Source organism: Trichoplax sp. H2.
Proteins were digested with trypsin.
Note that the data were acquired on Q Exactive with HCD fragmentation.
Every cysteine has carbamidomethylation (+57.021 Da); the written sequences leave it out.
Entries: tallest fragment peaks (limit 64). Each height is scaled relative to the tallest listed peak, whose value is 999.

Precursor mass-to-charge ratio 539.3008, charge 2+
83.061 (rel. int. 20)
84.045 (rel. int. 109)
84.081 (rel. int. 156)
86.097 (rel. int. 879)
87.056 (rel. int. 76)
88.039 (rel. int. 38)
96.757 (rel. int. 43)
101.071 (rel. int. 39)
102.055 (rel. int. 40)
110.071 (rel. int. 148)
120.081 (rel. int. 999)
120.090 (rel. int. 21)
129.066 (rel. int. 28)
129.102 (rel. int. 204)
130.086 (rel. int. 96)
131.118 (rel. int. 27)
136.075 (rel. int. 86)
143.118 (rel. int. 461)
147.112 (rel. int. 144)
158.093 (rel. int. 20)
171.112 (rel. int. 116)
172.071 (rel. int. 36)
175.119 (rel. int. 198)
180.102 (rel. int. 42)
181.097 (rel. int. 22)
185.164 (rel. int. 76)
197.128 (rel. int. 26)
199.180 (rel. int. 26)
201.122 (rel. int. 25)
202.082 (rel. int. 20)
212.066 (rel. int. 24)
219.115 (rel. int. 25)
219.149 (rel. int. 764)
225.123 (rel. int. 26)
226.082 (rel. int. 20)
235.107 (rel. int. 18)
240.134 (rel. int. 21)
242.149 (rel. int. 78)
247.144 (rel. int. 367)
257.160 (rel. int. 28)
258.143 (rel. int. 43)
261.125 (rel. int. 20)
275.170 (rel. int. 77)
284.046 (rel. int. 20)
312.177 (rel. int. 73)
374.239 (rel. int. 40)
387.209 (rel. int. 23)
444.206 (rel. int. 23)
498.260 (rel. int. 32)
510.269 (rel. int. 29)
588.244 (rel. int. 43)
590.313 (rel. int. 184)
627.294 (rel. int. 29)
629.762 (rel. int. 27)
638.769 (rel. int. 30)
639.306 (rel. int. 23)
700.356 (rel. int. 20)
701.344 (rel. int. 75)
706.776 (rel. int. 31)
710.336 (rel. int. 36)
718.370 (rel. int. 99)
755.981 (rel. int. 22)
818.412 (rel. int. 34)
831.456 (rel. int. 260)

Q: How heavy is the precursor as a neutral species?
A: 1076.587 Da. Working: subtract the proton mass 1.00728 from the m/z, then multiply by 2.

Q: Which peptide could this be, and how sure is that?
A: FVIQSEVQK (confidence 99%)

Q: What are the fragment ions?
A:
- y1, 147.112
- y2, 275.170
- y3, 374.239
- y5, 590.313
- y6, 718.370
- y7, 831.456
- b2, 247.144
- y1-H2O, 129.102
- y1-NH3, 130.086
- y2-H2O, 257.160
- y2-NH3, 258.143
- y6-H2O, 700.356
- y6-NH3, 701.344
- a2, 219.149
- internal IQ, 242.149
- internal QSEV, 444.206
- immonium E-H2O, 84.045
- immonium K-NH3, 84.081
- immonium L/I, 86.097
- immonium Q, 101.071
- immonium E, 102.055
- immonium F, 120.081

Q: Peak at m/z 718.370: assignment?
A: Peak m/z 718.370 -> y6: the last 6 residues (QSEVQK), charge 1+.

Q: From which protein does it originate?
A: Methionine--tRNA ligase, cytoplasmic (TRIADDRAFT_31114, B3S8S1, Trichoplax adhaerens), residues 726 to 734.